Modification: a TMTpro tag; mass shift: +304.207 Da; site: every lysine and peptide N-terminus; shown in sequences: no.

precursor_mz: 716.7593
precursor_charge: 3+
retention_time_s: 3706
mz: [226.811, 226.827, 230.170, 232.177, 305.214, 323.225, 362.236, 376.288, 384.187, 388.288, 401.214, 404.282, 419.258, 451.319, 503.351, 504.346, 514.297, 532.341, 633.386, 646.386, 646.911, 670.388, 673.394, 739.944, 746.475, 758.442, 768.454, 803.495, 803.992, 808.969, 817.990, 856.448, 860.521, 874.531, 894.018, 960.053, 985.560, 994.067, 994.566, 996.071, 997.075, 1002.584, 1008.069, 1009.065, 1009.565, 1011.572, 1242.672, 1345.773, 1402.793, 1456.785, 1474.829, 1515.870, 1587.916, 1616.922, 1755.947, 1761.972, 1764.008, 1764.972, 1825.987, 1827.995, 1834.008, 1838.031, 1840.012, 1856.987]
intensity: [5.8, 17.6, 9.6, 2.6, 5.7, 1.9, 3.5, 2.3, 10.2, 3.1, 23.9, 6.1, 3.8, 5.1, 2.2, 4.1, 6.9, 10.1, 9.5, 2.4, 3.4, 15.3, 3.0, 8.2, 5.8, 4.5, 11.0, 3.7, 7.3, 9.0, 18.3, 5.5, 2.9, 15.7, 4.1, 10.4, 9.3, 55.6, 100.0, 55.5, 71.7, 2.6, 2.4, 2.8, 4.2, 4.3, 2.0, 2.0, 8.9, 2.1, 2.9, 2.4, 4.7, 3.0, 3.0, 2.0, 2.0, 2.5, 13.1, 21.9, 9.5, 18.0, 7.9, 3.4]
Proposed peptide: GGITLGGKGEGVIPER
P(correct): 0.99
PTMs: only the fixed ones; Molecular formula: C82[13C]14H164N22[15N]4O28; Theoretical neutral mass: 2147.2559 Da; Share of listed intensity explained: 30%; Bond coverage: 12 of 15; Protein's organism: Bdellovibrio bacteriovorus; Precursor neutral mass: 2147.256 Da
Peak assignments: 401.214 (y3); 514.297 (y4); 670.388 (y6); 856.448 (y8); 1345.773 (y10); 673.394 (y10 2+); 1402.793 (y11); 1515.870 (y12); 758.442 (y12 2+); 1616.922 (y13); 808.969 (y13 2+); 894.018 (y15 2+); 362.236 (b1); 419.258 (b2); 532.341 (b3); 633.386 (b4); 746.475 (b5); 803.495 (b6); 860.521 (b7); 646.911 (b8 2+); 739.944 (b10 2+); 768.454 (b11 2+); 817.990 (b12 2+); 874.531 (b13 2+); 384.187 (y3-NH3); 504.346 (a3); 305.214 (cleaved tag)

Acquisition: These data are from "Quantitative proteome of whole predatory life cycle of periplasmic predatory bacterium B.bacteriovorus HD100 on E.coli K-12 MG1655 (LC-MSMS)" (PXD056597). Sample species: Bdellovibrio bacteriovorus HD100. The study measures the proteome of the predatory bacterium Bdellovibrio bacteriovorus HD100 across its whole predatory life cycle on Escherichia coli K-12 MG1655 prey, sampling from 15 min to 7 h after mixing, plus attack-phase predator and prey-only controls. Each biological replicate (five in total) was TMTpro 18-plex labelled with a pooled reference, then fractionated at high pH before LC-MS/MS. Conditions of this sample: strain: HD100 and K-12 MG1655; material: cell pellet; genotype: wild type; medium: Ca/HEPES buffer. Proteolysis: trypsin. The mass spectrometer was Orbitrap Fusion Lumos.